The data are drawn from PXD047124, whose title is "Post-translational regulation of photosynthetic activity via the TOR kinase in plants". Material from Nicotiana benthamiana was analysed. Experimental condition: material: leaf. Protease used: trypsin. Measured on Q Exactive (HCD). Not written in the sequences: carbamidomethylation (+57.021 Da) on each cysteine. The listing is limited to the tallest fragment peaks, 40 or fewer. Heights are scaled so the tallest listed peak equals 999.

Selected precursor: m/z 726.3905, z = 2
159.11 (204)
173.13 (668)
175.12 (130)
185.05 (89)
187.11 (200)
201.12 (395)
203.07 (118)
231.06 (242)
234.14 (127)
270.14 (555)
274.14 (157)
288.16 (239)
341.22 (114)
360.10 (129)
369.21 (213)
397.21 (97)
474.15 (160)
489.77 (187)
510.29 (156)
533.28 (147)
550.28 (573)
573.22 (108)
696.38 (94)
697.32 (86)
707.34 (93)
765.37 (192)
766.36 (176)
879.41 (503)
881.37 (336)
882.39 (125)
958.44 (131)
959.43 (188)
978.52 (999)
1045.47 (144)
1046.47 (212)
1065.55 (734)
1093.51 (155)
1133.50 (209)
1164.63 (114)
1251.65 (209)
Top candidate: SLSVSPGNTVLYSK (confidence 99%)
Error: -0.2 ppm; Matched intensity: 56%; Backbone bonds with an ion: 7 of 13; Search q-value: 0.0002; Measured neutral mass: 1450.766 Da
Fragment matches:
978.52	y9+
1065.55	y10+
173.13	a2+
270.14	b3-H2O+
201.12	b2+
288.16	b3+
369.21	b4-H2O+
1251.65	y12+
159.11	int SV-CO
187.11	int SV
489.77	y9++
274.14	int SVS
510.29	y4+
533.28	y10++
234.14	y2+
1164.63	y11+
397.21	y3+
Another precursor seems to contribute: DDENVNSQPFMR (2+), giving y1+ 175.12, b2+ 231.06, b3+ 360.10, b4+ 474.15, y4+ 550.28, b5+ 573.22, y6+ 765.37, y7+ 879.41